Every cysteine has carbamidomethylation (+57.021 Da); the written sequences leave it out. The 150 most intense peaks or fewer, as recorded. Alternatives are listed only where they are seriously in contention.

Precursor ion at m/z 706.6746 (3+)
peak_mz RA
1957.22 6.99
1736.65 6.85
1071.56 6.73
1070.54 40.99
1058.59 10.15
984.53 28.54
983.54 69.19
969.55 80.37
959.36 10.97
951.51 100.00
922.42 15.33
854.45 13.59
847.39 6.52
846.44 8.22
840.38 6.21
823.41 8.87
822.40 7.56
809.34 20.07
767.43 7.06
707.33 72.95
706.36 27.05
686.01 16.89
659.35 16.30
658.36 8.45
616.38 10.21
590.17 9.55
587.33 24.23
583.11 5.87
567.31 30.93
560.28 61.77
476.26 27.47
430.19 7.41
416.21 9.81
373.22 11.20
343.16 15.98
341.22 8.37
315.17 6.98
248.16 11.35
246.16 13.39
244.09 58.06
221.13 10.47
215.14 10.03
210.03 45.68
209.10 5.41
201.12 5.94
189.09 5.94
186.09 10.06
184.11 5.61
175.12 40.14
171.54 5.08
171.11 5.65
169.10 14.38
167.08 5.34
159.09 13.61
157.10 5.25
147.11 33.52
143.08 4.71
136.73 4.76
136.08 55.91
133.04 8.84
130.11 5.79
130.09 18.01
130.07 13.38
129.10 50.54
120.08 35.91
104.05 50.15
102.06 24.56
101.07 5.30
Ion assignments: 147.11 y1 +K, 248.16 y2 +T, 567.31 y5 +YGV, 767.43 y7 +TV, 854.45 y8 +S, 951.51 y9 +P, 476.26 y9 2+, 809.34 b7, 922.42 b8 +I, 129.10 y1-H2O, 130.09 y1-NH3, 104.05 immonium M, 136.08 immonium Y, 130.11 y1-H2O 13C
Best candidate: TM[Oxidation]TKDDTIMNPSTVYGVTK, probability 0.90
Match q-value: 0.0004 | Protein: L-threonine 3-dehydrogenase, mitochondrial (Tb06.5F5.290, Q583Q5) | Protein positions: 141-159 | Organism: Trypanosoma brucei | Residues the ladder does not order: T1-T7, M9-N10, T13-V14, Y15-V17

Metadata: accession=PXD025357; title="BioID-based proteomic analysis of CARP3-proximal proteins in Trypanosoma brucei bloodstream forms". The biological material was derived from Trypanosoma brucei. Experimental condition: material: cells; time: bloodstream form. Enzymatic digestion was performed using trypsin. MS instrument: Q Exactive. Fragment m/z values are singly charged equivalents where a charge could be assigned, and as recorded otherwise.